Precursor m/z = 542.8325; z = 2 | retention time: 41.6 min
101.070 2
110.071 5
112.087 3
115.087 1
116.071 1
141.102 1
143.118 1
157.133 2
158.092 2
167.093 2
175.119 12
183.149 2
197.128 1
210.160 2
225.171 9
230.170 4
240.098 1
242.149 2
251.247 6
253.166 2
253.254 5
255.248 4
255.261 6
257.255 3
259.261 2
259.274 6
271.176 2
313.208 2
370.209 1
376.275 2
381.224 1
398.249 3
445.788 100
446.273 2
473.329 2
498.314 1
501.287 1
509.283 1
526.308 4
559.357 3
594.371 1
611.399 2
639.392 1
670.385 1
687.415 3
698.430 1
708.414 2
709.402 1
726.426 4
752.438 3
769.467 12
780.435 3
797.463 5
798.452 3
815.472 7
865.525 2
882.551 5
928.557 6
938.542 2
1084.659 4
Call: RLQQLSAIR, confident
Bond coverage: 8 of 8 | Taxon: Mytilus galloprovincialis | Stretches of unproven order: none
Fragment ions: 101.07 imm. Q, 112.09 imm. R-NH3, 158.09 y1-NH3+, 175.12 y1+, 253.17 b2-NH3+, 271.18 y2-NH3+, 370.21 internal LQQ, 381.22 b3-NH3+, 398.25 b3+, 446.27 y4+, 498.31 a4+, 509.28 b4-NH3+, 526.31 b4+, 559.36 y5+, 611.40 a5+, 639.39 b5+, 670.39 y6-NH3+, 687.42 y6+, 698.43 a6+, 708.41 b6-H2O+, 709.40 b6-NH3+, 726.43 b6+, 769.47 a7+, 780.44 b7-NH3+, 797.46 b7+, 798.45 y7-NH3+, 815.47 y7+, 928.56 y8+, 1084.66 precursor+

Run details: The origin of the sample is Mytilus galloprovincialis. The sample: run type: fraction series; material: hemocytes; tmt mix: 5 control and 5 Vibrio splendidus infected pools; fraction: high pH fraction 4. Digested with trypsin. The spectra were recorded on LTQ Orbitrap Elite.